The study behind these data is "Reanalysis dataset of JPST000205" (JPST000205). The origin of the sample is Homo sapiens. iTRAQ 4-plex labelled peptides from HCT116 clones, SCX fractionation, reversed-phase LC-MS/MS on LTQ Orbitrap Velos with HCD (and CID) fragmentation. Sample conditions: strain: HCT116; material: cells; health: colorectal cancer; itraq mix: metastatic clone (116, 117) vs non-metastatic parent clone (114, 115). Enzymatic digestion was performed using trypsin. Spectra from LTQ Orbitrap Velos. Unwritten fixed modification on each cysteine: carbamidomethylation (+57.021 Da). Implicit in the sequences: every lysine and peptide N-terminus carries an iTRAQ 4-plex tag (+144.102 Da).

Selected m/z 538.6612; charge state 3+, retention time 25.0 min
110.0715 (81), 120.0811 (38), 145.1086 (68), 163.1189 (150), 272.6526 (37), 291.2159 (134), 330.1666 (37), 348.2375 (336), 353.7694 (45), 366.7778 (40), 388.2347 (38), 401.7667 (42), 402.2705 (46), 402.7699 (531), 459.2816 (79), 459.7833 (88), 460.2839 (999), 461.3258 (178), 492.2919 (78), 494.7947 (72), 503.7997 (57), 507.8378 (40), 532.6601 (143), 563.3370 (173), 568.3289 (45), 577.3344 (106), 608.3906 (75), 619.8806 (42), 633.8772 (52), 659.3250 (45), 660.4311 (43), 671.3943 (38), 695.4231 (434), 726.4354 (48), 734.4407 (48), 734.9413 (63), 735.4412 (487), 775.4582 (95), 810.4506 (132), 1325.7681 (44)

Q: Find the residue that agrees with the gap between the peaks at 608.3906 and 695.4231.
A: Subtraction gives 87.0325, which matches the residue mass of serine (S) (87.0320).

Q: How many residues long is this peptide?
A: 9 residues in total.

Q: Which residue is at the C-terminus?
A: K, lysine.

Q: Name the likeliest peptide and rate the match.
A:
1. KKDDSFLGK, firm, 99%

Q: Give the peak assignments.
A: 120.0811 = imm F, 145.1086 = tag ion, 291.2159 = y1+, 348.2375 = y2+, 388.2347 = internal KD, 402.7699 = b3++, 460.2839 = b4++, 461.3258 = y3+, 494.7947 = b5-H2O++, 503.7997 = b5++, 532.6601 = parent-H2O+++, 568.3289 = b6-H2O++, 577.3344 = b6++, 608.3906 = y4+, 633.8772 = b7++, 695.4231 = y5+, 810.4506 = y6+

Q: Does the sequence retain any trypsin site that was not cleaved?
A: Yes, 2; the enzyme did not cut after K1 and K2.